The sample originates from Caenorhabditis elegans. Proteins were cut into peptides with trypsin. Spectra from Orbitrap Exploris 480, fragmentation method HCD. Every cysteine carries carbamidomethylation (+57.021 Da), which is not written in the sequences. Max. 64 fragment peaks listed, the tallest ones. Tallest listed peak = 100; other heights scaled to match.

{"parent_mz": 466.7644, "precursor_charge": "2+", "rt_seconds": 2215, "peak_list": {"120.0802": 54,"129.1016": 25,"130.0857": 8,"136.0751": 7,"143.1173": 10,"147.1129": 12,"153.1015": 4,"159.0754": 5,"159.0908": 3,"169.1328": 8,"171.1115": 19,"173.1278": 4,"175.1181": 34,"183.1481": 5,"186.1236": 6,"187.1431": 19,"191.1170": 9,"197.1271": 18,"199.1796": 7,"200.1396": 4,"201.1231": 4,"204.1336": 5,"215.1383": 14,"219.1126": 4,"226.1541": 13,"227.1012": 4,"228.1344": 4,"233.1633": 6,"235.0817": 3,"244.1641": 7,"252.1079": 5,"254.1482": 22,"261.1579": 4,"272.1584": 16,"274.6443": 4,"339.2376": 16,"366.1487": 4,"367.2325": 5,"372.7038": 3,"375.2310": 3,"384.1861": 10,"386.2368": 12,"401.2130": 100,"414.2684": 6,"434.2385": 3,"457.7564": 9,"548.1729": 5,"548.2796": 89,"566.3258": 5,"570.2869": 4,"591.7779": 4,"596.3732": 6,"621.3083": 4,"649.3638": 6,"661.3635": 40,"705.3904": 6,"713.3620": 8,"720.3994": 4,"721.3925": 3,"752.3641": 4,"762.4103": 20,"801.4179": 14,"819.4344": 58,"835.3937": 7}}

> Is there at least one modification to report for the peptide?
None to report.

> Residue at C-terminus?
Residue: arginine (R).

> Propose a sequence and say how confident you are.
LGTLFPER
Confidence in the match: 0.99

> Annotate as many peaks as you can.
- y1, 175.1181
- y3, 401.2130
- y4, 548.2796
- y4 2+, 274.6443
- y5, 661.3635
- y6, 762.4103
- y7, 819.4344
- b2, 171.1115
- b3, 272.1584
- y3-NH3, 384.1861
- y6-H2O 2+, 372.7038
- y7-H2O, 801.4179
- b2-H2O, 153.1015
- b3-H2O, 254.1482
- b4-H2O, 367.2325
- a2, 143.1173
- a3, 244.1641
- precursor-H2O 2+, 457.7564
- int. GT, 159.0754
- int. TL-CO, 187.1431
- int. TL-H2O, 197.1271
- int. TL, 215.1383
- int. PE, 227.1012
- int. LF-CO, 233.1633
- int. LF, 261.1579
- Imm-F, 120.0802